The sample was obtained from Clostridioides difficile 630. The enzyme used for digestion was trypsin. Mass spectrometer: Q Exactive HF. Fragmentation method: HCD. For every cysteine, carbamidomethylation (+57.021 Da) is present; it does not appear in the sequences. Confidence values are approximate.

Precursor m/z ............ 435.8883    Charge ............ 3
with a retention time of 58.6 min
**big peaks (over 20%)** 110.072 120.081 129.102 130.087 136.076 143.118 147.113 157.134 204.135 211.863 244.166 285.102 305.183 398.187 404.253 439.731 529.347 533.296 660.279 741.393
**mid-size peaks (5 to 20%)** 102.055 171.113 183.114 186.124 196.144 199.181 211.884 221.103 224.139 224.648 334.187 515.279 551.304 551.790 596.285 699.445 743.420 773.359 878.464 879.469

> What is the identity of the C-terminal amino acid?
That is lysine (K).

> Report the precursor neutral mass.
Multiplying (m/z − 1.00728) by 3 gives a neutral mass of 1304.643 Da.

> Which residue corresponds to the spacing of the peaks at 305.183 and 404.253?
That is a gap of 99.070, so it matches valine (V) (residue mass 99.068).

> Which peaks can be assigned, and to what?
y1-H2O+ 129.102, y1+ 147.113, imm F 120.081, y3+ 305.183, b5+ 660.279, y1-NH3+ 130.087, y2+ 204.135, b3+ 398.187, imm H 110.072, y5+ 533.296, b2+ 285.102, y4+ 404.253, b2-CH4SO+ 221.103, imm E 102.055, b3-CH4SO+ 334.187, y2-H2O+ 186.124, y5-H2O+ 515.279, b6+ 773.359, b5-CH4SO+ 596.285

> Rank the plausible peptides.
M[Oxidation]HLFDIEVTGK
Conf.: 99%

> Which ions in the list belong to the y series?
y1, y2, y3, y4 and y5.